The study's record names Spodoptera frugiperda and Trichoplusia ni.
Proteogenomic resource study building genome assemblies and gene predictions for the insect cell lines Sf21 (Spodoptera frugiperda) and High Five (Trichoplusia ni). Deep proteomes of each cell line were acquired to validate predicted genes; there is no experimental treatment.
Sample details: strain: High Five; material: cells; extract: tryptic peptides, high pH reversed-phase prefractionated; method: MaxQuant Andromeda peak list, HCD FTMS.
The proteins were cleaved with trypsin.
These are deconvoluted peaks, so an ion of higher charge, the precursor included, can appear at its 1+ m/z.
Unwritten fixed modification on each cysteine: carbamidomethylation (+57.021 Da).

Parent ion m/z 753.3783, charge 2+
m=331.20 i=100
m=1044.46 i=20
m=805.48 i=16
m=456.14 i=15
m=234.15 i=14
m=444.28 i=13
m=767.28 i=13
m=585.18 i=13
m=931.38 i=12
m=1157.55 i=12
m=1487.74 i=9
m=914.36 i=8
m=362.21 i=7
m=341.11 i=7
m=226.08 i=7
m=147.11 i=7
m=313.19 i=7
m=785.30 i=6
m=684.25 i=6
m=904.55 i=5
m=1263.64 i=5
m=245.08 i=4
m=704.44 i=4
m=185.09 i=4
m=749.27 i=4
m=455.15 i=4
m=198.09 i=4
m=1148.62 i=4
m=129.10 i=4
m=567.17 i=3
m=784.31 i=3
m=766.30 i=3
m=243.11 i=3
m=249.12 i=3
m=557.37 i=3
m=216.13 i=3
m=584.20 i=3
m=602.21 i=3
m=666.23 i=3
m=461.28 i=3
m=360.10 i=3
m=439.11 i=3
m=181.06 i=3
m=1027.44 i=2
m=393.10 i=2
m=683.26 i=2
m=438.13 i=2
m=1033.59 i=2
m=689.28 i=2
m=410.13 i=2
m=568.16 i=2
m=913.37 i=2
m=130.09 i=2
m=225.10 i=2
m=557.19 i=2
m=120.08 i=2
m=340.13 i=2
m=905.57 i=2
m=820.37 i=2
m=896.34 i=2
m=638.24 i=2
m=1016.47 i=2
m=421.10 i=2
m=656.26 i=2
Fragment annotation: 147.11 y1; 234.15 y2; 331.20 y3; 444.28 y4; 557.37 y5; 704.44 y6; 805.48 y7; 904.55 y8; 1033.59 y9; 1148.62 y10; 1263.64 y11; 243.11 b2; 602.21 b5; 129.10 y1-H2O; 130.09 y1-NH3; 216.13 y2-H2O; 313.19 y3-H2O; 225.10 b2-H2O; 226.08 b2-NH3; 340.13 b3-H2O; 341.11 b3-NH3; 455.15 b4-H2O; 456.14 b4-NH3; 584.20 b5-H2O; 585.18 b5-NH3; 683.26 b6-H2O; 684.25 b6-NH3; 784.31 b7-H2O; 785.30 b7-NH3; 931.38 b8-H2O; 1044.46 b9-H2O; 1157.55 b10-H2O; 185.09 int PS; 245.08 int DE; 249.12 int TF; 360.10 int DDE; 362.21 int TFL; 461.28 int VTFL; 120.08 imm(F)
Hits:
  QNDDEVTFLIPSK (prob. 0.99)
Modified residues: none; Monoisotopic mass: 1504.7409 Da; Mass error: +0.7 ppm; Explained intensity: 80%; Bond coverage: 11 of 12; Species: Trichoplusia ni; Observed mass: 1504.742 Da